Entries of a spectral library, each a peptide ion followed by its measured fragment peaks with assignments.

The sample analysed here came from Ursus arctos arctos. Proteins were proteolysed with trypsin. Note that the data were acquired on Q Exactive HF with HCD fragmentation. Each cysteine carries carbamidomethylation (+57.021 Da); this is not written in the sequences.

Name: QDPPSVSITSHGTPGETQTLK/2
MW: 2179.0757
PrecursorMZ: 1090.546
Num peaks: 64
244.0927 28 b2
260.1967 23 y2
264.1329 17 internal PPS-H2O
282.1448 27 internal PPS
302.2158 25
324.1187 33 b3-NH3
341.1458 23 b3
353.2184 16
361.2450 42 y3
363.2030 27
381.2129 36 internal PPSV
450.2371 20
468.2494 26
489.3041 17 y4
490.1926 34
508.2031 21 b5-NH3
563.3157 19
581.3289 21 internal PPSVSI
589.2621 40
590.3510 63 y5
596.2700 16
624.2993 23 b6
682.3752 16
778.8992 16 y15²⁺
788.8793 22
830.4009 69
839.4031 34
841.4583 51
855.4528 20 y8-H2O
871.9470 15 y17²⁺
873.4672 248 y8
886.9440 25
895.9436 26
906.4707 36
920.4774 66 y18²⁺
946.9886 26
950.9907 20
959.9982 157 y19-H2O²⁺
963.4743 18
969.0024 999 y19²⁺
974.5197 36 y9
1013.5333 18 y10-H2O
1020.5131 15
1031.5354 115 y10
1046.5273 32
1064.5381 93
1073.0261 33
1081.5441 72 precursor-H2O²⁺
1082.0343 170 precursor-NH3²⁺
1168.5984 83 y11
1255.6265 63 y12
1290.5936 43 b13-NH3
1338.6627 16 y13-H2O
1347.6564 33
1356.6755 116 y13
1469.7484 33 y14
1538.7858 17 y15-H2O
1556.7928 116 y15
1573.7140 17 b16-NH3
1576.7562 15
1655.8599 24 y16
1742.8983 27 y17
1839.9526 41 y18
1840.9008 24
How sure: 99%

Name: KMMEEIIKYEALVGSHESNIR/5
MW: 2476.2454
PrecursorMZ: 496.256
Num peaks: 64
173.1289 128
175.1193 208 y1
199.0710 61
201.1234 91
209.5597 54
209.5849 51
223.0720 68
247.0761 110
257.0598 107
258.1443 50
262.6625 57
272.1352 71
275.0694 83
288.2022 50 y2
289.1621 294
293.1125 54
294.1660 58
351.6875 68
352.1134 59
364.1501 64 internal YEA
375.2361 89
378.1930 286 y6²⁺
386.1009 199
388.2299 639
404.1114 111
421.2163 65
421.7091 95 y7²⁺
439.2290 55
441.2177 72 y8-H2O²⁺
446.2723 209
450.2199 392 y8²⁺
455.1219 60
461.2264 58
473.1338 322
478.2749 452
489.2782 180 y4
491.1437 79
492.2420 74 y13³⁺
499.7538 364 y9²⁺
501.3152 372
534.3019 53
534.9466 50 y14³⁺
545.3438 71
556.2996 55 y10²⁺
586.2210 67
588.3471 999
601.4036 105
605.3375 79
618.3198 297 y5
627.3839 92
646.3865 94
649.3341 58
682.3676 60
699.3879 109
702.3644 54
717.3884 243
718.4009 73
755.3719 68 y6
762.3552 114 b6
807.4170 96
842.4104 54 y7
875.4341 159 b7
892.4561 50
899.4319 124 y8
How sure: 99%

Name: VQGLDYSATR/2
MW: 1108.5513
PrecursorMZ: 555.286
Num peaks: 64
84.0454 30 imm Q-NH3
84.0814 50
86.0971 86 imm L/I
98.0437 24
98.0518 17
101.0715 24 imm Q
110.0720 31
117.1027 350
120.0811 50
129.1027 132
136.0763 44 imm Y
141.1024 58
158.0926 25 y1-NH3
168.0773 23
169.0979 57
171.1498 28
175.1193 104 y1
186.0881 37 internal QG
194.0815 85
200.1396 40 a2
209.3747 31
211.1083 200 b2-NH3
217.1342 26
225.0989 28
228.1347 275 b2
245.1283 16
251.1026 16 internal YS
254.1508 18
259.1410 29 y2-NH3
268.1305 16 b3-NH3
276.1686 44 y2
282.1453 29
285.1562 163 b3
299.1712 23 internal QGL
302.2204 21
322.1853 29
330.1783 17 y3-NH3
347.2046 48 y3
370.2450 19
396.1879 17
397.1693 55
417.2110 19 y4-NH3
434.2369 161 y4
451.2294 18
452.2343 26
496.7440 210 y9-H2O²⁺
519.2694 36
537.7660 17
579.2866 19 y5-H2O
580.2781 17 y5-NH3
597.3007 425 y5
663.3120 50
664.3130 126
694.3190 19 y6-H2O
712.3277 329 y6
792.4107 21
793.4136 27
825.4144 86 y7
864.4184 22 y8-H2O
865.4105 28 y8-NH3
882.4337 999 y8
940.4849 49
993.4665 126 y9-NH3
1010.4839 29 y9
How sure: 99%

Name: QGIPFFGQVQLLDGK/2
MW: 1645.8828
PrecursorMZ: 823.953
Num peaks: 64
120.0810 281 imm F
129.1022 147 y1-H2O
136.0755 57
141.0661 62
147.1126 100 y1
158.0924 121 a2
168.0767 233 b2-H2O
169.0618 120 b2-NH3
186.0873 881 b2
204.1341 237 y2
213.0870 67
217.1337 447 internal PF-CO
227.1028 76
231.1134 142
236.1388 91
245.1285 316 internal PF
249.1232 214
253.1648 86
254.1493 101
259.1077 91
271.1770 75 a3
281.1610 165 b3-H2O
282.1446 479 b3-NH3
284.1231 60
299.1712 946 b3
302.2309 56
319.1603 210 y3
347.1921 68
373.1515 201
379.1974 57 b4-NH3
392.1960 82 internal PFF
432.2456 157 y4
545.3302 182 y5
573.2873 283
577.2765 193 internal PFFGQ
656.3556 94 y6-NH3
657.3356 89
659.3233 57
673.3833 223 y6
674.8661 192 y12²⁺
676.3449 160 internal PFFGQV
770.4125 90
772.4605 164 y7
787.3889 57
803.3630 85
804.4073 198
814.9418 66 precursor-H2O²⁺
900.4907 101
911.3976 160
912.4170 59
917.4904 164
947.4573 60
950.4302 145
957.5345 439 y9
958.5502 147
1021.4774 82
1030.5776 73
1104.6053 510 y10
1145.5940 193
1247.5908 58
1251.6865 165
1252.6587 76
1331.6937 73 y12-NH3
1348.7255 999 y12
How sure: 99%